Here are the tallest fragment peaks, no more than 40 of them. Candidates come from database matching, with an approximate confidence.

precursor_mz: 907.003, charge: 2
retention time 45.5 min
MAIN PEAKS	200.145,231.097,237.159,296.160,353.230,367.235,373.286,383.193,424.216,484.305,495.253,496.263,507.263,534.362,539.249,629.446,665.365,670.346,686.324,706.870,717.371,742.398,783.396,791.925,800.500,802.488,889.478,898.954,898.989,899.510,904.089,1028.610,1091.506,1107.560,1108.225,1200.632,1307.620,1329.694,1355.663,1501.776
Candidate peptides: {"IVVATEGDLDGDVGVLLK": "probable, 90%"}
Calculated monoisotopic mass: 1811.9880 Da | Cleavages seen: 6 of 17
Annotated peaks:
* 373.286 = y3
* 484.305 = b5
* 706.870 = y14-H2O 2+
* 742.398 = y15-H2O 2+
* 791.925 = y16-H2O 2+
* 800.500 = y8
* 1028.610 = y10
* 1200.632 = y12
* 1329.694 = y13
* 1501.776 = y15

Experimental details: Species sampled: Caulobacter vibrioides NA1000. Experimental condition: strain: NA1000; material: whole cells. The proteins underwent trypsin digestion. Instrument | timsTOF Pro.